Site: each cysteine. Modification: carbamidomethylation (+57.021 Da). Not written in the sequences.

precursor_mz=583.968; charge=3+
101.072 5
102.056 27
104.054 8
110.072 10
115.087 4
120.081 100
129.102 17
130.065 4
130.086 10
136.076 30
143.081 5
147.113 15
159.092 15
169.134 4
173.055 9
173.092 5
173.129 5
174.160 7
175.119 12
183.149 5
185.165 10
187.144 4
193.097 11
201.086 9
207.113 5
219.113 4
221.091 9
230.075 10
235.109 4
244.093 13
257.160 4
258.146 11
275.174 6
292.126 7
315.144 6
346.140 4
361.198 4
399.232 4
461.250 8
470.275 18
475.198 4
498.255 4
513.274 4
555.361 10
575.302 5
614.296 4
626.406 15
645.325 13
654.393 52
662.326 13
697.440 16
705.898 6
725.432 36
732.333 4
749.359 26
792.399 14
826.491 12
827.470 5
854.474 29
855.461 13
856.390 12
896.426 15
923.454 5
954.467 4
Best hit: RLEALAAEFSSNWQK
Est. probability: 0.99
Formula: C78H120N22O24; Precursor neutral mass: 1748.882 Da; Residues whose order the peaks leave open: R1-E3, L5-A6, S11-N12
Peak annotations:
  120.081 Imm-F
  654.393 b6
  725.432 b7
  854.474 b8
  102.056 Imm-E
  749.359 y6
  470.275 b4
  129.102 y1-H2O
  697.440 a7
  896.426 y7
  147.113 y1
  159.092 Imm-W
  662.326 y5
  645.325 b12 2+
  258.146 y2-NH3
  130.086 y1-NH3
  201.086 int(EA)
  461.250 y3
  315.144 int(WQ)
  275.174 y2
  173.092 int(EA-CO)
  207.113 int(FS-CO)
  101.072 Imm-Q
  143.081 int(AA)
  235.109 int(FS)
  399.232 b3
  115.087 int(AA-CO)
  732.333 y6-NH3
  257.160 y2-H2O

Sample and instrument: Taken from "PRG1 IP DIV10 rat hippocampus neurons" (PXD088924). The sample material stems from Rattus norvegicus. The sample: material: primary hippocampal neurons, immunoprecipitate; time: 10 days in vitro. Cleaved with trypsin. Tandem mass spectra were obtained on Q Exactive HF-X. Where isotope peaks gave a fragment's charge, it was converted to its singly charged m/z.